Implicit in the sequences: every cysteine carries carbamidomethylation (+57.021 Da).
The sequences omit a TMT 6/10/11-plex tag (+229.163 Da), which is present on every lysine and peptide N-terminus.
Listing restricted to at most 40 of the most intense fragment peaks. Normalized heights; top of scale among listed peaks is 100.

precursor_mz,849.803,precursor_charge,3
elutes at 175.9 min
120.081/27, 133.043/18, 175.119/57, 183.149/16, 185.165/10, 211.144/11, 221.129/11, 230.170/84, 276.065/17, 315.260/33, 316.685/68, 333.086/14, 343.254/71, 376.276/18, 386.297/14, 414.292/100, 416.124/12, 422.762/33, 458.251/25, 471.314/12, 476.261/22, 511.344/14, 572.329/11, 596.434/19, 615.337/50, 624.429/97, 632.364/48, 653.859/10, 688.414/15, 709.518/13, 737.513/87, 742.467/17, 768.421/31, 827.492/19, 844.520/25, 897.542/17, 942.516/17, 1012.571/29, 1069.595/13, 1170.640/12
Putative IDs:
1. LAPILCDGTATFVDLVPGFRR, very strong, 99%
Molecular formula: C113[13C]4H188N29[15N]O31S
Matched intensity: 89%
Bonds covered: 12 of 20
Protein match: Centromere/kinetochore protein zw10 homolog (ZW10, O43264)
Protein positions: 563-583
Neutral mass: 2546.387 Da
Residues the ladder does not order: A10-D14, L15-V16, P17-R20
Fragment assignments:
- imm. F, 120.081
- imm. C(cam), 133.043
- y1, 175.119
- internal PI-CO, 183.149
- internal PI, 211.144
- cleaved tag, 230.170
- internal CD, 276.065
- a1, 315.260
- y5(2+), 316.685
- internal CDG, 333.086
- b1, 343.254
- a2, 386.297
- b2, 414.292
- y7(2+), 422.762
- internal PGFR, 458.251
- b3, 511.344
- a4, 596.434
- y5-NH3, 615.337
- b4, 624.429
- y5, 632.364
- a5, 709.518
- b5, 737.513
- y14(2+), 768.421
- y7-NH3, 827.492
- y7, 844.520
- b6, 897.542
- y8-NH3, 942.516
- b7, 1012.571
- b8, 1069.595
- b9, 1170.640

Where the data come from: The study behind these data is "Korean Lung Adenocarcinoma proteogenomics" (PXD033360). The sample under study is from Homo sapiens. Recorded for this sample: material: lung tissue; clinical group: never-smoker lung adenocarcinoma without EGFR or ALK alteration; extract: tryptic peptides, high-pH reversed-phase fraction, global proteome; fraction: 2. The proteins were cleaved with trypsin. Instrument and fragmentation method: Q Exactive, HCD.